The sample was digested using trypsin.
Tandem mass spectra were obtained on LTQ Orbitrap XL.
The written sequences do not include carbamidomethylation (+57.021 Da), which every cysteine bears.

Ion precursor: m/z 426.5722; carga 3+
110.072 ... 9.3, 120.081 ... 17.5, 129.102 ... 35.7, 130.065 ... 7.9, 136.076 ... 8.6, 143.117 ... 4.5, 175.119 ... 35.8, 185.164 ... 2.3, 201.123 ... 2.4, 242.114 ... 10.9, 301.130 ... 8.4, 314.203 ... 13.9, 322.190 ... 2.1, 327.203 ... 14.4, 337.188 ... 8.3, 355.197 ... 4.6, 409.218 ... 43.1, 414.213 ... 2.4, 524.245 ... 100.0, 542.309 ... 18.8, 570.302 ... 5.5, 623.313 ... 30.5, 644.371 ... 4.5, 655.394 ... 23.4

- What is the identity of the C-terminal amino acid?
  The residue is arginine (R).

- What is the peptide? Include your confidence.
  LKGWGLVDSFR, 0.98

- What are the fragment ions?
  120.081,Imm-F
175.119,y1
301.130,int(GWG)
322.190,y2
409.218,y3
414.213,int(GWGL)
524.245,y4
542.309,b5
623.313,y5
655.394,b6

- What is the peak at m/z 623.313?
  The ion y5 accounts for m/z 623.313: the last 5 residues (VDSFR), charge 1+.

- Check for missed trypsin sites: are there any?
  1 found, after K2.